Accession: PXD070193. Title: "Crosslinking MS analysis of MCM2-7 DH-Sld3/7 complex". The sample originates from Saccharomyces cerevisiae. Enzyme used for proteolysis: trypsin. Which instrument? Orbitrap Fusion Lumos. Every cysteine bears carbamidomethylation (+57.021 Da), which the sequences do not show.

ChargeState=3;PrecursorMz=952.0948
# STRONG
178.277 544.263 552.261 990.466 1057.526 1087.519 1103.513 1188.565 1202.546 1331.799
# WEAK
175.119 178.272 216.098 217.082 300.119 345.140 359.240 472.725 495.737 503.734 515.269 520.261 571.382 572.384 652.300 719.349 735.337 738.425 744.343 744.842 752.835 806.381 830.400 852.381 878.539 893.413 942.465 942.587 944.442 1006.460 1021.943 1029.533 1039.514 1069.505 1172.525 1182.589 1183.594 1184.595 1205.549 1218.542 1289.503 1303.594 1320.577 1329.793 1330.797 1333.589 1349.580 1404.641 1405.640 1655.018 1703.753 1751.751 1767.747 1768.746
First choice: TNEIRSENLMDTTM(+15.99)DPPSSMNDALR
P(correct): 0.99
Could also be: none in contention
Precursor mass error: +1.6 ppm; Cleavages seen: 17 of 24; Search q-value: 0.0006; Protein match: DNA replication licensing factor MCM7 (MCM7, P38132); Organism: Saccharomyces cerevisiae
Annotated peaks: 175.119 -> y1, 216.098 -> b2, 217.082 -> int. SE, 345.140 -> b3, 359.240 -> y3, 472.725 -> b8^2+, 495.737 -> y9^2+, 520.261 -> b9-H2O^2+, 544.263 -> y10^2+, 652.300 -> b11^2+, 719.349 -> y6, 744.343 -> b13-H2O^2+, 744.842 -> b13-H2O^2+ isotope, 806.381 -> y7, 830.400 -> b7, 893.413 -> y8, 944.442 -> b8, 990.466 -> y9, 1029.533 -> a9, 1039.514 -> b9-H2O, 1057.526 -> b9, 1069.505 -> y10-H2O, 1087.519 -> y10, 1188.565 -> b10, 1202.546 -> y11, 1303.594 -> b11, 1349.580 -> y12, 1404.641 -> b12, 1405.640 -> b12 isotope, 1703.753 -> b15-CH4SO, 1767.747 -> b15, 1768.746 -> b15 isotope